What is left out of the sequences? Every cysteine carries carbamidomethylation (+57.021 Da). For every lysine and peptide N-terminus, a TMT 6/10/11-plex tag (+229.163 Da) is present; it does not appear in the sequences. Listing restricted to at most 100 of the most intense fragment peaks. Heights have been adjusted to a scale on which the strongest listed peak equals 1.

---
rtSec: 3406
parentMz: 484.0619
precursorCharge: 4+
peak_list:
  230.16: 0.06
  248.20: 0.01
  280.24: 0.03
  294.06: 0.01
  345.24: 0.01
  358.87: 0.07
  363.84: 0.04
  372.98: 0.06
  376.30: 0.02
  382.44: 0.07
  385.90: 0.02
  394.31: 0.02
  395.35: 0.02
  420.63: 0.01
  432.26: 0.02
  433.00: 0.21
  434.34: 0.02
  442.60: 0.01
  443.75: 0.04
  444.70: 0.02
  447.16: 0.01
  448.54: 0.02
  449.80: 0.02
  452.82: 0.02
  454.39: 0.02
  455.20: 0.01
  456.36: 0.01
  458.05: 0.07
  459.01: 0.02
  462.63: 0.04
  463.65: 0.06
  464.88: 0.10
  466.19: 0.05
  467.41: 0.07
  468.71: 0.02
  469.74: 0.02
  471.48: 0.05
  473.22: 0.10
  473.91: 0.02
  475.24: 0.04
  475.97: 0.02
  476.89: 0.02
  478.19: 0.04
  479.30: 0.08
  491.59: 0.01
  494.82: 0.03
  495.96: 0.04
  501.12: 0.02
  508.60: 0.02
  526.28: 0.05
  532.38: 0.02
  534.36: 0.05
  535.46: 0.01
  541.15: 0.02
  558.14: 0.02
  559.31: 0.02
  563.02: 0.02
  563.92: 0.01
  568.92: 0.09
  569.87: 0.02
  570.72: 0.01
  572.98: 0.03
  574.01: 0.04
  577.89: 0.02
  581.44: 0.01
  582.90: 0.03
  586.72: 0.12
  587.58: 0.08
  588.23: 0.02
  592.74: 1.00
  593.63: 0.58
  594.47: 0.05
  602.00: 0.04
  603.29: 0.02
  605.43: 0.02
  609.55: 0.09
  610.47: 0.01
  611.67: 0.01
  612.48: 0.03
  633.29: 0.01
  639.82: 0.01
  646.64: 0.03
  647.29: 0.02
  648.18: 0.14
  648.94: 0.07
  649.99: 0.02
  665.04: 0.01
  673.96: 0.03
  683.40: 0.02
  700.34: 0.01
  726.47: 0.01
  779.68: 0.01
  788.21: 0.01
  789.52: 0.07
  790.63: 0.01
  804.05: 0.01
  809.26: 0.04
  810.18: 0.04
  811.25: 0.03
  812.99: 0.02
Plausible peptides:
1. KEAKPSATGK, probability 99%
Error: +0.3 ppm
Intensity explained: 5%
Bonds covered: 4 of 9
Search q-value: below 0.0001
Source protein: G2/mitotic-specific cyclin-B1 (CCNB1, P14635)
Precursor neutral mass: 1932.218 Da
Order not fixed by the main ion series: K1-E2, A3-K4, P5-A7, T8-G9
Assignments: y1 at 376.30, y3 at 534.36, y3 iso1 at 535.46, y8++ at 609.55, y6 at 789.52, y6 iso1 at 790.63

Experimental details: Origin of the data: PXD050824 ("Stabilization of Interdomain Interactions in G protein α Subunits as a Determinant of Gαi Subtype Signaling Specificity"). Sample from Homo sapiens. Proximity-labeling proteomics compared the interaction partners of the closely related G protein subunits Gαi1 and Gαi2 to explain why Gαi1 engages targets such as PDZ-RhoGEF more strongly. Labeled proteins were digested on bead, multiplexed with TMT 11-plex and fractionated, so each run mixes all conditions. Digested with trypsin. The fragmentation method was CID, and the measurements were made on Orbitrap Fusion. Fragments were measured at unit resolution, so match them within 0.5 m/z.